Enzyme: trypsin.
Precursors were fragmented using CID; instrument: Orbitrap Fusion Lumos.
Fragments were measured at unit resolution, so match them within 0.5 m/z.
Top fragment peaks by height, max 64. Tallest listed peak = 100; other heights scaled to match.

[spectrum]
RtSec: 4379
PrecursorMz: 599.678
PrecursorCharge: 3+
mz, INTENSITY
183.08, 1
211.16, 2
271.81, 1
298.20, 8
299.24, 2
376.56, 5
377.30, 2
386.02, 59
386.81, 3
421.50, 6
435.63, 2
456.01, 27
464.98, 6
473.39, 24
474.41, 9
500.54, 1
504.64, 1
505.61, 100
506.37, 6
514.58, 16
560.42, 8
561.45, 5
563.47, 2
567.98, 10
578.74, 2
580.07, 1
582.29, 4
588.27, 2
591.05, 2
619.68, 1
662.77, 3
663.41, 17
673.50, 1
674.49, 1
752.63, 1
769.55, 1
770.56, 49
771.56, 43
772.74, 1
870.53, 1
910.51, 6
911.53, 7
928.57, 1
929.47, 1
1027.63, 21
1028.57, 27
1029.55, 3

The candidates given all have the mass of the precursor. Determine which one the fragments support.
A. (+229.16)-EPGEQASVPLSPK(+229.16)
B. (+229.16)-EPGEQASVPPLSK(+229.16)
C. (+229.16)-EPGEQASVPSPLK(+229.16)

A, sequence (+229.16)-EPGEQASVPLSPK(+229.16).

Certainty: 99%
Assigned peaks: 386.02 y5^2+ or b5^2+, 421.50 b6^2+, 435.63 y6^2+, 456.01 b7-H2O^2+, 464.98 b7^2+, 473.39 y2, 474.41 y2 isotope, 505.61 b8-H2O^2+ or y8-H2O^2+, 514.58 y8^2+ or b8^2+, 560.42 y3, 770.56 y5, 910.51 b7-H2O, 911.53 b7-NH3, 1027.63 b8 or y8